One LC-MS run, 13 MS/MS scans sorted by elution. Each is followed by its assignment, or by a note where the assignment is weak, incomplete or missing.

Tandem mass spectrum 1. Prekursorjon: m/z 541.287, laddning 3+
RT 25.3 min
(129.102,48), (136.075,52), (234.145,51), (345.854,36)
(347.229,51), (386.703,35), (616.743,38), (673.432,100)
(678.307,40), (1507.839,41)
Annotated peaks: 234.145 y2 +SK, 347.229 y3 +L, 673.432 y7, 678.307 b5, 129.102 y1-18, 136.075 Imm-Y
Plausible peptides:
1. KYEQEAAEGGIVLSK	very likely
Matched intensity: 69% | Protein match: Protein FAF1 (FAF1, P40546) | Residues: 252-266 | Protein's organism: Saccharomyces cerevisiae | Measured neutral mass: 1620.839 Da | Residues the ladder does not order: K1-E5, A6-E8, G9-V12, S14-K15

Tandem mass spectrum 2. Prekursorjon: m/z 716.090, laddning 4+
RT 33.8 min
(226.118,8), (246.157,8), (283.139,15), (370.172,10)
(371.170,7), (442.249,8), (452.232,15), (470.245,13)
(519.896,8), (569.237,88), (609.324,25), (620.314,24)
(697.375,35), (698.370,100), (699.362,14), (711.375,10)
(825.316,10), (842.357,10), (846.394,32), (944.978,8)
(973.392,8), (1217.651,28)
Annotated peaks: 620.314 y5, 1217.651 y10, 609.324 y10^2+, 711.375 y12^2+ +GF, 944.978 y16^2+, 842.357 b8, 973.392 b9 +M, 825.316 b8-17, 371.170 internal QNQ
Plausible peptides:
1. FHNSNNAGMPQNQGFPPQFKPYQGR	toss-up
Measured neutral mass: 2860.331 Da

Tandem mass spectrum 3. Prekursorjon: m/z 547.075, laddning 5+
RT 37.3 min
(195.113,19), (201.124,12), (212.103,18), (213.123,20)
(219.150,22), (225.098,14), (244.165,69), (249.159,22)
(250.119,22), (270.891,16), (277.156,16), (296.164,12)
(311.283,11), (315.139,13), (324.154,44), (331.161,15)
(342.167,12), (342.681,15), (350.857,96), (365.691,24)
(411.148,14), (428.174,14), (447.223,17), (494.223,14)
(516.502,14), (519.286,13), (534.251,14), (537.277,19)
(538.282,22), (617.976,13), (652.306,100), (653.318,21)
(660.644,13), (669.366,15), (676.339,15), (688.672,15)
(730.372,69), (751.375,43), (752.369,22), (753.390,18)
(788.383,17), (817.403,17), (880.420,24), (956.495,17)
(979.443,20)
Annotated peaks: 244.165 y2 +PK, 519.286 y4 +FQ, 753.390 y6 +SF, 676.339 y12^2+, 788.383 y14^2+ +SH, 617.976 y16^3+ +YL, 669.366 b6, 538.282 b5-17
Plausible peptides:
1. KLPSENPNYLSHSLSSSHSFFQPK	very likely
Matched intensity: 17% | Protein match: RNA-binding protein VTS1 (VTS1, Q08831) | Residues: 339-362 | Protein's organism: Saccharomyces cerevisiae | Measured neutral mass: 2730.339 Da | Residues the ladder does not order: K1-N6, P7-N8, Y9-L10, S11-H12, S13-H18, S19-F20, F21-Q22, P23-K24

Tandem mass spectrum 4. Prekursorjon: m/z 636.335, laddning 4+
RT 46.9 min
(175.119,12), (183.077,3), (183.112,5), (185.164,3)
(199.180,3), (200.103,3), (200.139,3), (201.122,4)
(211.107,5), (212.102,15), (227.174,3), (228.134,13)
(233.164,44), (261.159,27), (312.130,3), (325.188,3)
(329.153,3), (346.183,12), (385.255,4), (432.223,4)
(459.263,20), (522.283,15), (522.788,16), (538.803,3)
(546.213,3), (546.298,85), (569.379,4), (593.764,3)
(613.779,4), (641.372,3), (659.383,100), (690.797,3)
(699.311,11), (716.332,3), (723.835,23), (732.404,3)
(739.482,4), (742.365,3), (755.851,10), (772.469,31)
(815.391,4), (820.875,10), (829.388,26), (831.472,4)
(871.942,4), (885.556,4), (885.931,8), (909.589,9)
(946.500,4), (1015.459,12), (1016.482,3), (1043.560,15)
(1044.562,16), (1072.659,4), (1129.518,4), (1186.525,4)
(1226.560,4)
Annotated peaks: 175.119 y1 +R, 346.183 y3 +NG, 459.263 y4 +I, 546.298 y5 +S, 659.383 y6 +L, 772.469 y7 +L, 885.556 y8 +L, 261.159 b2 +FL, 432.223 b4 +GN, 723.835 b13^2+, 829.388 b15^2+ +PN, 885.931 b16^2+ +L, 329.153 y3-17, 641.372 y6-18, 820.875 b15-17^2+, 233.164 a2, 183.112 internal LS-18, 199.180 internal LL-28, 200.139 internal NL-28, 201.122 internal LS, 212.102 internal NP, 227.174 internal LL, 228.134 internal NL, 325.188 internal PNL
Plausible peptides:
1. FLGNPATLHHEDNPNLLLSINGR	very likely
Matched intensity: 70% | Protein match: Lysine--tRNA ligase, mitochondrial (MSK1, P32048) | Residues: 84-106 | Protein's organism: Saccharomyces cerevisiae | Measured neutral mass: 2541.311 Da | Residues the ladder does not order: F1-L2, G3-N4, P5-N13, P14-N15, N21-G22

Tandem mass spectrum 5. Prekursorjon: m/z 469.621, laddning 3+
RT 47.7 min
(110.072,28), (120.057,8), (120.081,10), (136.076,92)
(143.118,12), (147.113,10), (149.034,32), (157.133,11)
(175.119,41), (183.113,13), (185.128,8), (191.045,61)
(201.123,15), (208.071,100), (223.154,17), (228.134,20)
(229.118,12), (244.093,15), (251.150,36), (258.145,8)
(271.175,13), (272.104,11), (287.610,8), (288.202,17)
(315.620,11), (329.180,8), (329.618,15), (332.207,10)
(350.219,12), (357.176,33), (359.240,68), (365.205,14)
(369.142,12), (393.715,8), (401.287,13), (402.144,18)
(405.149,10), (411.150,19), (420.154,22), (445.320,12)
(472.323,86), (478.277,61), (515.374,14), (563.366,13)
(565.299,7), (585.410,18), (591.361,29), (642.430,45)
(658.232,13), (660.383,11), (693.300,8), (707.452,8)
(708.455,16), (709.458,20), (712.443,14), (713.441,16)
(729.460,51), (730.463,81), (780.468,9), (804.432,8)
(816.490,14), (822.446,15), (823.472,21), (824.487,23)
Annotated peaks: 175.119 y1 +R, 288.202 y2 +I, 359.240 y3 +A, 472.323 y4 +L, 585.410 y5 +L, 642.430 y6 +G, 729.460 y7 +S, 816.490 y8 +S, 251.150 b2 +HL, 350.219 b3 +V, 478.277 b5 +AG, 591.361 b6 +L, 822.446 b9 +SSG, 271.175 y2-17, 332.207 b3-18, 660.383 b7-18, 804.432 b9-18, 223.154 a2, 563.366 a6, 228.134 internal VAG, 258.145 internal GLS, 329.180 internal AGLS, 110.072 Imm-H
Plausible peptides:
1. HLVAGLSSGLLAIR	near certain
Matched intensity: 42% | Protein match: U3 small nucleolar RNA-associated protein 15 (UTP15, Q04305) | Residues: 317-330 | Protein's organism: Saccharomyces cerevisiae | Measured neutral mass: 1405.841 Da | Residues the ladder does not order: H1-L2, A4-G5

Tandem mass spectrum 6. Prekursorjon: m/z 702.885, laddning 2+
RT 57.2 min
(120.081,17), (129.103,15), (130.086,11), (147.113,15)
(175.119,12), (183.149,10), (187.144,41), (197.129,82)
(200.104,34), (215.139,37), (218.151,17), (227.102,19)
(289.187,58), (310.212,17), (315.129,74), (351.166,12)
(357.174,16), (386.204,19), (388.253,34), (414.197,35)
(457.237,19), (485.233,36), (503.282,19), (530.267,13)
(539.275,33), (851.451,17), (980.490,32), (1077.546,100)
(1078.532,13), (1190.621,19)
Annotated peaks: 147.113 y1 +K, 851.451 y7, 980.490 y8 +E, 1077.546 y9 +P, 539.275 y9^2+, 1190.621 y10 +L, 215.139 b2 +IT, 129.103 y1-18, 130.086 y1-17, 530.267 y9-18^2+, 197.129 b2-18, 310.212 b3-18, 187.144 a2, 227.102 internal PE, 120.081 Imm-F
Plausible peptides:
1. ITLPESVFLEEK	very likely
Matched intensity: 53% | Protein match: DNA polymerase epsilon catalytic subunit A (POL2, P21951) | Residues: 1400-1411 | Protein's organism: Saccharomyces cerevisiae | Measured neutral mass: 1403.755 Da | Residues the ladder does not order: I1-T2, S6-E11

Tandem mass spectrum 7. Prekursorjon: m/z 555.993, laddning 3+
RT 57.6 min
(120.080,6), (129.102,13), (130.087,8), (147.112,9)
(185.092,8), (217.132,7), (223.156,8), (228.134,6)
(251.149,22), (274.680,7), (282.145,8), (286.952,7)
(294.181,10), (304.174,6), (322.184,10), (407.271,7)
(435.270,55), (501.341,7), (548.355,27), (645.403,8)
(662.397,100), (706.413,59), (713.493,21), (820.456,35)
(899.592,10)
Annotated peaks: 147.112 y1 +K, 294.181 y2 +F, 407.271 y3 +I, 706.413 y6 +PTT, 820.456 y7 +N, 251.149 b2 +HI, 322.184 b3 +A, 435.270 b4 +I, 548.355 b5 +I, 274.680 b5^2+, 662.397 b6 +N, 129.102 y1-18, 130.087 y1-17, 304.174 b3-18, 223.156 a2, 228.134 internal IN, 120.080 Imm-F
Plausible peptides:
1. HIAIINLANPTTIFK	near certain
Matched intensity: 84% | Protein match: mRNA export factor GLE2 (GLE2, P40066) | Residues: 187-201 | Protein's organism: Saccharomyces cerevisiae | Measured neutral mass: 1664.957 Da | Residues the ladder does not order: H1-I2, L7-A8, P10-T12

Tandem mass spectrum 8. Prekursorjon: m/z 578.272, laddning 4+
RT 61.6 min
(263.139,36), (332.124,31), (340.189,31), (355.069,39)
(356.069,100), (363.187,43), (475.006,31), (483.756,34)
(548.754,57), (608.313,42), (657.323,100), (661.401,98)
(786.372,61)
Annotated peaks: 363.187 y3 +SEK, 657.323 y5 +FF, 786.372 y6 +E, 608.313 b5, 548.754 b9^2+, 340.189 internal PLE
Plausible peptides:
1. KNDIHPFEDMSPLEFFSEK	very likely
Matched intensity: 48% | Protein match: Ribosome biogenesis protein RPF2 (RPF2, P36160) | Residues: 63-81 | Protein's organism: Saccharomyces cerevisiae | Measured neutral mass: 2309.059 Da | Residues the ladder does not order: K1-H5, P6-D9, M10-L13, S17-K19

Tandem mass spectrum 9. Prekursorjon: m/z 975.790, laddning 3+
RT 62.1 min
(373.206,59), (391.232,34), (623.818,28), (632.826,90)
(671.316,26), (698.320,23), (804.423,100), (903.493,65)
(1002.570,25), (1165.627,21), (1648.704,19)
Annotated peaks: 373.206 y3 +PEK, 804.423 y7, 903.493 y8 +V, 1002.570 y9 +V, 1165.627 y10 +Y
Plausible peptides:
1. LEYEGYTDSSSQASNQYVVGLFNPEK	toss-up
Measured neutral mass: 2924.348 Da

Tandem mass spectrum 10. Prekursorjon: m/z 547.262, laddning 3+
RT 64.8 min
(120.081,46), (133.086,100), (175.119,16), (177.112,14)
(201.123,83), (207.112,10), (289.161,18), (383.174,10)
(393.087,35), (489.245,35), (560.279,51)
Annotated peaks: 175.119 y1 +R, 289.161 y2 +N, 489.245 y4 +AE, 560.279 y5 +A, 201.123 a2, 120.081 Imm-F
Plausible peptides:
1. DIFNSFNELAAENR	very likely
Matched intensity: 59% | Protein match: Partitioning protein REP2 (REP2, P03872) | Residues: 209-222 | Protein's organism: Saccharomyces cerevisiae | Measured neutral mass: 1638.764 Da | Residues the ladder does not order: D1-L9, A11-E12

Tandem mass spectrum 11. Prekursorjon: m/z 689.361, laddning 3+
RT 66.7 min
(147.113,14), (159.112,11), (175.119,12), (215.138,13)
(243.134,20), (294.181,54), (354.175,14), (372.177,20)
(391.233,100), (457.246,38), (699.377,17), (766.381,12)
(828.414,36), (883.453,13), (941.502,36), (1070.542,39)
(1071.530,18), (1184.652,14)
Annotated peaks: 147.113 y1 +K, 294.181 y2 +F, 457.246 y3 +Y, 699.377 y5 +EL, 828.414 y6 +E, 941.502 y7 +L, 1070.542 y8 +E, 883.453 b8, 354.175 b3-18, 766.381 b7-18, 215.138 internal LE-28, 243.134 internal LE, 372.177 internal ELE
Plausible peptides:
1. EKNPDLSVLELEELYFK	near certain
Matched intensity: 68% | Protein match: Protein CMS1 (CMS1, Q07897) | Residues: 116-132 | Protein's organism: Saccharomyces cerevisiae | Measured neutral mass: 2065.061 Da | Residues the ladder does not order: E1-V8, E13-L14

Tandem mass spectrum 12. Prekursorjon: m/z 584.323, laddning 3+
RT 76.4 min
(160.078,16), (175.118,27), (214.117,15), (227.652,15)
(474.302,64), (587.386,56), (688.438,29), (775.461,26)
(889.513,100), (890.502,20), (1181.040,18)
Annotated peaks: 175.118 y1 +R, 474.302 y4 +SVL, 587.386 y5 +L, 688.438 y6 +T, 775.461 y7 +S, 889.513 y8 +N, 214.117 internal VN
Plausible peptides:
1. MTGFVNIVNSTLSVLR	very likely
Matched intensity: 82% | Protein match: U3 small nucleolar RNA-associated protein 20 (UTP20, P35194) | Residues: 997-1012 | Protein's organism: Saccharomyces cerevisiae | Measured neutral mass: 1749.947 Da | Residues the ladder does not order: M1-V8, S13-L15

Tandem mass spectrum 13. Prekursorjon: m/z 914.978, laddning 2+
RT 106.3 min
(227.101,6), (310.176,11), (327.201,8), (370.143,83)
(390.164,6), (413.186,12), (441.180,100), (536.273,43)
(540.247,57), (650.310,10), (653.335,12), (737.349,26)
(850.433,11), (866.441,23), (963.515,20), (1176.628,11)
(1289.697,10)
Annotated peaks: 650.310 y5, 850.433 y7 +SI, 963.515 y8 +I, 1176.628 y10 +VN, 866.441 b7
Plausible peptides:
1. FFARMVNISIYQPSR	toss-up
Measured neutral mass: 1827.941 Da

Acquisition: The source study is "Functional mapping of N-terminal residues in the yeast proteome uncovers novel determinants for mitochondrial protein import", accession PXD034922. Taxonomy: Saccharomyces cerevisiae. The study tests whether N-terminal acetyltransferases NatA, NatB and NatC bind translating ribosomes that make specific sets of proteins, especially mitochondrial precursors for NatC. Protein A-tagged catalytic subunits (Ard1p, Nat3p, Mak3p) were immunoprecipitated by selective translating ribosome affinity purification, with an untagged strain as control. Co-purified proteins were identified by label-free LC-MS/MS in two independent experiments. The sample: strain: BY4741; material: cells; genotype: ARD1-protein A tagged; treatment: bait Ard1p (NatA); extract: IgG affinity purification of translating ribosomes (sel-TRAP). Protease for the digest: trypsin. Precursors were fragmented using HCD; instrument: Q Exactive.